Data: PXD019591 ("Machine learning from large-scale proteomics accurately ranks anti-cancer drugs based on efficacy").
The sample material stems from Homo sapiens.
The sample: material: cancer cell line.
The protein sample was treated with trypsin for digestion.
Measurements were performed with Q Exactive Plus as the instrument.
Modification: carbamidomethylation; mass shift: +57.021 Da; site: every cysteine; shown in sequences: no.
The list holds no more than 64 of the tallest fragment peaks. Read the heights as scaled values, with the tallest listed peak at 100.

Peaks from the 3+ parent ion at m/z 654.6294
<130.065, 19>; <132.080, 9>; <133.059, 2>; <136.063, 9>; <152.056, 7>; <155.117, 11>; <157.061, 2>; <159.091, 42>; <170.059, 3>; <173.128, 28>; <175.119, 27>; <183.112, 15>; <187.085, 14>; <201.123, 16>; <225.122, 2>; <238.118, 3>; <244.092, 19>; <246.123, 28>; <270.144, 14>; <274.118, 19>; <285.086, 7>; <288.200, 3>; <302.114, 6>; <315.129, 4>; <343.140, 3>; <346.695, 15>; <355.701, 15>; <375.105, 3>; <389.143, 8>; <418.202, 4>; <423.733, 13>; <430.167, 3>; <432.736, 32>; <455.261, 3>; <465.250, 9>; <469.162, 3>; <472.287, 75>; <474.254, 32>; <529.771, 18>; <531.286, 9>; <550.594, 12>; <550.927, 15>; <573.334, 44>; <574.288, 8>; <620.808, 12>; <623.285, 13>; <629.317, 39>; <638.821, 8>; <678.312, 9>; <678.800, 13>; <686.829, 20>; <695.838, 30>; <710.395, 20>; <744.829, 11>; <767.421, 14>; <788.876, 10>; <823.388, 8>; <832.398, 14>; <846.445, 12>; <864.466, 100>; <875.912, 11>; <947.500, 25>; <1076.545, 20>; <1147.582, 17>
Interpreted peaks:
- 175.119: y1
- 288.200: y2
- 472.287: y4
- 573.334: y5
- 710.395: y6
- 355.701: y6++
- 767.421: y7
- 864.466: y8
- 432.736: y8++
- 623.285: y11++
- 744.829: y13++
- 201.123: b2
- 455.261: y4-NH3
- 346.695: y6-H2O++
- 423.733: y8-H2O++
- 947.500: y9-H3PO4
- 474.254: y9-H3PO4++
- 1076.545: y10-H3PO4
- 1147.582: y11-H3PO4
- 678.312: y12-H2O++
- 678.800: y12-NH3++
- 695.838: y13-H3PO4++
- 788.876: y14-H3PO4++
- 832.398: y15-H3PO4++
- 875.912: y16-H3PO4++
- 183.112: b2-H2O
- 270.144: b3-H2O
- 173.128: a2
- 244.092: int(DQ)
- 246.123: int(SW-CO)
- 274.118: int(SW)
- 302.114: int(WD)
- 315.129: int(DQA)
- 389.143: int(SWD)
- 159.091: Imm-W
Matches:
1) LSSWDQAET(ph)PGHTPSLR 99%
Theoretical neutral mass: 1960.8680 Da
Backbone bonds with an ion: 10 of 16
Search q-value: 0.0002
From protein: Splicing factor 3B subunit 1 (SF3B1, O75533)
Location: 215-231
Taxon: Homo sapiens
Precursor neutral mass: 1960.866 Da
Order not shown by the fragments: L1-S2, S3-W4, D5-Q6, A7-T9, P14-S15